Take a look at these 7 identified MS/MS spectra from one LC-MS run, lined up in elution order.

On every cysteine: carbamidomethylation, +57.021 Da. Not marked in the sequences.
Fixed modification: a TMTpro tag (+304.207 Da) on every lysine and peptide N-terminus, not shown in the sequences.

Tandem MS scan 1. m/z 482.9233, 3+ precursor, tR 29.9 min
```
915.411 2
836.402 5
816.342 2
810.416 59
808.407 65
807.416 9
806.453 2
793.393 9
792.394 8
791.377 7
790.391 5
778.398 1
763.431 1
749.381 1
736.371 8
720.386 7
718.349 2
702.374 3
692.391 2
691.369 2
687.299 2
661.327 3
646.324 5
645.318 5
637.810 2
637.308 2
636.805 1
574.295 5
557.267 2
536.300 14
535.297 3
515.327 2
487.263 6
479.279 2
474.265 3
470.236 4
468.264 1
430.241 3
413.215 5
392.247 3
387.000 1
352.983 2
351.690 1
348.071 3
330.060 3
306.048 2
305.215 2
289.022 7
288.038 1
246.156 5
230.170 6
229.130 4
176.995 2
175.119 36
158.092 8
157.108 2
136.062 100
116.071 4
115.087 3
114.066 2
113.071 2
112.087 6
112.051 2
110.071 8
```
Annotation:
- 175.119: y1
- 110.071: Imm-H
- 158.092: y1-NH3
- 112.087: Imm-R-NH3
- 915.411: y7
- 687.299: y5
- 816.342: y6
- 157.108: y1-H2O
- 305.215: whole tag
- 515.327: b2-NH3
Possible identities:
* ARVECQSHR 0.90
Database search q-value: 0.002; Protein match: Proteasome subunit alpha type-7 (PSMA7, O14818); Species: Homo sapiens

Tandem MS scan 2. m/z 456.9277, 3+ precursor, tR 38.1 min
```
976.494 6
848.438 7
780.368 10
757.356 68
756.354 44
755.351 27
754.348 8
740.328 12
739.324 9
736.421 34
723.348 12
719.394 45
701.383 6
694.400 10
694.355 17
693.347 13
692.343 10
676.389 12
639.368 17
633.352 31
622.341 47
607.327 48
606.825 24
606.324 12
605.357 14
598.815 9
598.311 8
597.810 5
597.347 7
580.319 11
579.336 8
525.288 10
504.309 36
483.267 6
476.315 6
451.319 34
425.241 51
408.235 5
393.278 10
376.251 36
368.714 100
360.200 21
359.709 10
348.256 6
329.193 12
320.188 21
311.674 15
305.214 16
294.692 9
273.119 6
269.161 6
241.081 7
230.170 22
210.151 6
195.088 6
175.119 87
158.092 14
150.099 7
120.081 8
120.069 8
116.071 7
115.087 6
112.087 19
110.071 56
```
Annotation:
- 368.714: y7 2+
- 175.119: y1
- 622.341: y6-NH3
- 719.394: y7-NH3
- 376.251: b1
- 504.309: b2
- 736.421: y7
- 633.352: b3
- 360.200: y7-NH3 2+
- 320.188: y6 2+
- 112.087: Imm-R-NH3
- 639.368: y6
- 305.214: whole tag
- 311.674: y6-NH3 2+
- 158.092: y1-NH3
- 605.357: a3
- 329.193: y3
- 525.288: y5-NH3
- 848.438: y8-NH3
- 976.494: y9-NH3
- 476.315: a2
- 348.256: a1
- 408.235: int(PPGR)
Possible identities:
* AQEPPGRGPR 0.99
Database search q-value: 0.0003; Protein match: Growth/differentiation factor 6 (GDF6, Q6KF10); Species: Homo sapiens

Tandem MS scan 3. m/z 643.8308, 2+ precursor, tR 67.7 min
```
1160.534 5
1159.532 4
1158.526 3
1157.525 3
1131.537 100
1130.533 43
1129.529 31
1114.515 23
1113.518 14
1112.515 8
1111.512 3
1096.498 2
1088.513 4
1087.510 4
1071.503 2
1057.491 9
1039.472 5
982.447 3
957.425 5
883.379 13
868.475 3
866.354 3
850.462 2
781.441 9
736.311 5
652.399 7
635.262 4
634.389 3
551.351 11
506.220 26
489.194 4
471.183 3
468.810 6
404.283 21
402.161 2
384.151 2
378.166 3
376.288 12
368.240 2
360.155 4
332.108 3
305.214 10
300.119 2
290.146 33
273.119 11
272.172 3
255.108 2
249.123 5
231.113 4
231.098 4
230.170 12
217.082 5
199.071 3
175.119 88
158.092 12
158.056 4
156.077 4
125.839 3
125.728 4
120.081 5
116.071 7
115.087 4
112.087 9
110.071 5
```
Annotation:
- 175.119: y1
- 290.146: y2
- 506.220: y4
- 404.283: b1
- 883.379: y7
- 376.288: a1
- 158.092: y1-NH3
- 551.351: b2
- 273.119: y2-NH3
- 305.214: whole tag
- 781.441: b4
- 112.087: Imm-R-NH3
- 652.399: b3
- 736.311: y6
- 249.123: int(FT)
- 120.081: Imm-F
- 217.082: int(ES)
- 489.194: y4-NH3
- 635.262: y5
- 231.113: int(FT-H2O)
- 360.155: int(FTE-H2O)
- 231.098: int(TE)
- 868.475: b5
- 866.354: y7-NH3
- 332.108: int(SED)
- 634.389: b3-H2O
- 199.071: int(ES-H2O)
- 378.166: int(FTE)
- 850.462: b5-H2O
- 402.161: y3-NH3
Possible identities:
* VFTESEDR 0.99
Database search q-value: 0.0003; Protein match: Phospholipase A-2-activating protein (PLAA, Q9Y263); Species: Homo sapiens

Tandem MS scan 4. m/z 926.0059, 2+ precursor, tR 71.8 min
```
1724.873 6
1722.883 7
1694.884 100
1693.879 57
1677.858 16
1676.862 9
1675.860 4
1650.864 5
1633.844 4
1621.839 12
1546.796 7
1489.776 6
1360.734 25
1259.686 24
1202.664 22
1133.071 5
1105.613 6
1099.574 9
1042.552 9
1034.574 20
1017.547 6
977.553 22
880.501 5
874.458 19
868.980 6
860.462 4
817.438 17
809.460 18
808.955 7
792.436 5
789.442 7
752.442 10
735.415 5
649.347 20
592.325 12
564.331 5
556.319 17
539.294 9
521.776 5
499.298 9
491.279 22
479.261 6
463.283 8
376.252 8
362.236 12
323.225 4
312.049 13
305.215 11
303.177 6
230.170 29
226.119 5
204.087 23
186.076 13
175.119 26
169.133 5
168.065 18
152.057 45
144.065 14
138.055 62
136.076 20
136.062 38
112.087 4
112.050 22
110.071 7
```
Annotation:
- 175.119: y1
- 1360.734: y16
- 1259.686: y15
- 977.553: y11
- 1202.664: y14
- 491.279: b2
- 649.347: b4
- 1034.574: y12
- 874.458: b7
- 809.460: y9
- 817.438: b6
- 556.319: y6
- 592.325: b3
- 362.236: b1
- 305.215: whole tag
- 752.442: y8
- 499.298: y5
- 539.294: y6-NH3
- 1099.574: b10
- 1042.552: b9
- 463.283: a2
- 789.442: a6
- 1105.613: y13
- 1489.776: y17
- 1017.547: y12-NH3
- 479.261: int(PAGPVG)
- 303.177: y3
- 564.331: a3
- 226.119: int(GPA)
- 880.501: y10
- 735.415: y8-NH3
- 792.436: y9-NH3
- 112.087: Imm-R-NH3
Possible identities:
* GETGPAGPAGPVGPVGAR 0.99
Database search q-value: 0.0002; Protein match: Collagen alpha-1(I) chain (COL1A1, P02452); Species: Homo sapiens

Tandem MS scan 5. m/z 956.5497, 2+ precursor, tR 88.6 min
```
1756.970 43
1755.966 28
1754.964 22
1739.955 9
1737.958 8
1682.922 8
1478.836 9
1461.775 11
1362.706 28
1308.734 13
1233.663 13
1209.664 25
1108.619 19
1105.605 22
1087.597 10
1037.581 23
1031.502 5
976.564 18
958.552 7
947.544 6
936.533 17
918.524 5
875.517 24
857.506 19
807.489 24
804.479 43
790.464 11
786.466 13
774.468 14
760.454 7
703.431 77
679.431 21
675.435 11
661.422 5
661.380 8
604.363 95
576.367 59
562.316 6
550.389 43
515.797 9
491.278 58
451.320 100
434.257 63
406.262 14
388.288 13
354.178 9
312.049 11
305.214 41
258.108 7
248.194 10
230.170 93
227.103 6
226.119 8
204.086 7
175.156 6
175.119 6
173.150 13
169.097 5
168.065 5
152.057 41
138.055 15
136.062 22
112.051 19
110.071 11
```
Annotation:
- 451.320: y1
- 604.363: b3
- 703.431: b4
- 434.257: b1
- 576.367: a3
- 491.278: b2
- 804.479: b5
- 550.389: y2
- 305.214: whole tag
- 1362.706: b10
- 1209.664: y8
- 807.489: y4
- 875.517: b6
- 1037.581: y6
- 1105.605: b8
- 679.431: y3
- 1108.619: y7
- 857.506: b6-H2O
- 976.564: b7
- 936.533: y5
- 406.262: a1
- 1233.663: b9
- 786.466: b5-H2O
- 1308.734: y9
- 675.435: a4
- 790.464: y4-NH3
- 1461.775: b11
- 1087.597: b8-H2O
- 1478.836: y11
- 958.552: b7-H2O
- 258.108: int(EQ)
- 947.544: parent-H2O 2+
- 918.524: y5-H2O
- 661.422: y3-H2O
Possible identities:
* EGIVTATEQEVK 0.99
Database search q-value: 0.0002; Protein match: Heat shock protein 75 kDa, mitochondrial (TRAP1, Q12931); Species: Homo sapiens

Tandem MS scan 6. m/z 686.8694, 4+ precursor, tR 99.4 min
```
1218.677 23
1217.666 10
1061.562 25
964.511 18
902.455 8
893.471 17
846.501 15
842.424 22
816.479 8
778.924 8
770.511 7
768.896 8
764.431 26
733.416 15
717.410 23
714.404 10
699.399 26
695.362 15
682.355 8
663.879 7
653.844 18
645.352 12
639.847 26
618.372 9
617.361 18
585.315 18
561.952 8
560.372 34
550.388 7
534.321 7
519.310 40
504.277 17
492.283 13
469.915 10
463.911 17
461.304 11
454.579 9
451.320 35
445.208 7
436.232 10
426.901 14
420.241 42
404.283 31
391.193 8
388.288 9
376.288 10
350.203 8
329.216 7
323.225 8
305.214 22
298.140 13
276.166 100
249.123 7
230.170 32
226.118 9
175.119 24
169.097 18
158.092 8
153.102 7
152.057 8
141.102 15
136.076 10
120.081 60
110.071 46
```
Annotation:
- 120.081: Imm-F
- 519.310: b2
- 451.320: y1
- 404.283: b1
- 699.399: b4-H2O
- 717.410: b4
- 305.214: whole tag
- 714.404: y9 2+
- 376.288: a1
- 816.479: b5
- 778.924: y10 2+
- 550.388: y2
- 663.879: y8 2+
Possible identities:
* VDPTVENEETFMNRVEVK 0.90
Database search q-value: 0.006; Protein match: Mortality factor 4-like protein 1 (MORF4L1, Q9UBU8); Species: Homo sapiens
Another precursor seems to contribute: VSGQGLHEGHTFEPAEFIIDTR, 4+, precursor 686.85. Ions: y1 175.119, y2 276.166, y3 391.193, y4 504.277, y5 617.361, b5 733.416, y6 764.431, b6 846.501, y7 893.471, y8 964.511, y9 1061.562

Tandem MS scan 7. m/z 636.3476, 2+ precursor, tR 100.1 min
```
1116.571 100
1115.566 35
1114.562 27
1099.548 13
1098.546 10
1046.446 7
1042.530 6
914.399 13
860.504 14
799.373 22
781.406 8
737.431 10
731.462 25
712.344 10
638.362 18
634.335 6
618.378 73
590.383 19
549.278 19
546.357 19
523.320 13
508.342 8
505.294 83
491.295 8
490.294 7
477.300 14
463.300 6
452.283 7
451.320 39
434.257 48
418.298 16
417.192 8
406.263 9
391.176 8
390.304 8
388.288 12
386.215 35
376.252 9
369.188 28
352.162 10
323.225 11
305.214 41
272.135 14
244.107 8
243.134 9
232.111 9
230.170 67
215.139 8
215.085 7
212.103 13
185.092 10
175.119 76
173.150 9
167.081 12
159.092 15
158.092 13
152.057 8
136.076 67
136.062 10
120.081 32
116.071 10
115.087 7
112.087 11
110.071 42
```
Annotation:
- 175.119: y1
- 305.214: whole tag
- 120.081: Imm-F
- 638.362: b2
- 159.092: Imm-W
- 158.092: y1-NH3
- 112.087: Imm-R-NH3
- 737.431: b3
- 417.192: y3-NH3
- 781.406: y6
- 491.295: b1
- 463.300: a1
- 634.335: y5
Possible identities:
* WFVTCVR 0.90
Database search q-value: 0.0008; Protein match: Valine--tRNA ligase (VARS1, P26640); Species: Homo sapiens

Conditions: The sample comes from Homo sapiens. Proteolysis: trypsin. Run on Orbitrap Exploris 480, fragmented with HCD.